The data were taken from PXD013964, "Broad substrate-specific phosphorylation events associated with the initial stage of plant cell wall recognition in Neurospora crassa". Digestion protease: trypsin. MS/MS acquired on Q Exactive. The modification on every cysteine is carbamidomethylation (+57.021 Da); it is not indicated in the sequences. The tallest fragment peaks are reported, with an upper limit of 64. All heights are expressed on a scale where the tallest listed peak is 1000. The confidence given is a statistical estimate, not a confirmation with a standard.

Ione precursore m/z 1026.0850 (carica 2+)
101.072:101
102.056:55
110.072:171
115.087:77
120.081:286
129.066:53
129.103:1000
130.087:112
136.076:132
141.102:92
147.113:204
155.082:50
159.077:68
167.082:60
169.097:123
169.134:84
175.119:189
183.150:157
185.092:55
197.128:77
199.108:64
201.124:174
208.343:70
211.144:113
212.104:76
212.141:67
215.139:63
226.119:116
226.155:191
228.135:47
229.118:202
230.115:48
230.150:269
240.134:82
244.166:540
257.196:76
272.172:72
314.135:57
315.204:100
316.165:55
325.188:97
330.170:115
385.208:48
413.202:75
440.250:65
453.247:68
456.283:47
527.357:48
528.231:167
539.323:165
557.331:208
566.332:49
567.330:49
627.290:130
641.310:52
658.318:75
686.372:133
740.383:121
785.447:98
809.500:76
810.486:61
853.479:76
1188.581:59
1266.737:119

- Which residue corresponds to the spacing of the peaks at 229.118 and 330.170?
  The difference is 101.052, which corresponds to threonine (T), residue mass 101.048.

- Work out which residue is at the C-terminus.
  Lysine, written K.

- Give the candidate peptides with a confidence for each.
    DLTKVEVPTDVDVILVAPK (confidence 99%)

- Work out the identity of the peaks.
  147.113 → y1
244.166 → y2
315.204 → y3
527.357 → y5
1266.737 → y12
229.118 → b2
330.170 → b3
557.331 → b5
686.372 → b6
785.447 → b7
129.103 → y1-H2O
130.087 → y1-NH3
226.155 → y2-H2O
440.250 → b4-H2O
539.323 → b5-H2O
201.124 → a2
314.135 → PTD internal
413.202 → VPTD internal
456.283 → KVEV internal
528.231 → PTDVD internal
102.056 → immonium E

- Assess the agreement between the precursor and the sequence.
  A theoretical m/z of 1026.0854 puts the error at -0.4 ppm.

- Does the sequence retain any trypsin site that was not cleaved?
  1 missed: after K4.

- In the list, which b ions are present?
  b2, b3, b5, b6 and b7.